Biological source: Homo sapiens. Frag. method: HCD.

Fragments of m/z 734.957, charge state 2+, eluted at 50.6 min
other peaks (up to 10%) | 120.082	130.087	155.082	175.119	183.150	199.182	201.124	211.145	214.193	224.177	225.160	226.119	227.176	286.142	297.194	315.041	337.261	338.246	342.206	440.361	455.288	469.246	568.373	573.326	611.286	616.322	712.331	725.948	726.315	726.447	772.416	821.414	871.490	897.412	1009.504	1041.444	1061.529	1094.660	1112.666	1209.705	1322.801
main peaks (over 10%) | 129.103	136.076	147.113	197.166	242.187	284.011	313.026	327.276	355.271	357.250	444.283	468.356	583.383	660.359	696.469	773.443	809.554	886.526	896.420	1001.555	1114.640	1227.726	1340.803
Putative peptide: KIILDLISESPIK
Estimated probability: 99%
Modifications: none
Molecular formula: C68H121N15O20
Calculated monoisotopic mass: 1467.8912 Da
Backbone bonds with an ion: 12 of 12
Source protein: Heterogeneous nuclear ribonucleoprotein K (HNRNPK, P61978)
Location: 207-219
Organism: Homo sapiens
Order not fixed by the main ion series: none
Fragment assignments: {"147.113": "y1", "357.250": "y3", "444.283": "y4", "573.326": "y5", "660.359": "y6", "773.443": "y7", "886.526": "y8", "1001.555": "y9", "1114.640": "y10", "1227.726": "y11", "1340.803": "y12", "242.187": "b2", "355.271": "b3", "468.356": "b4", "583.383": "b5", "696.469": "b6", "809.554": "b7", "1112.666": "b10", "1209.705": "b11", "1322.801": "b12", "129.103": "y1-H2O", "130.087": "y1-NH3", "224.177": "b2-H2O", "225.160": "b2-NH3", "337.261": "b3-H2O", "338.246": "b3-NH3", "1094.660": "b10-H2O", "214.193": "a2", "327.276": "a3", "440.361": "a4", "725.948": "precursor-H2O(2+)", "726.447": "precursor-NH3(2+)", "183.150": "internal PI-CO", "199.182": "internal II-CO", "201.124": "internal IS", "211.145": "internal PI", "227.176": "internal II", "342.206": "internal ILD", "455.288": "internal IILD"}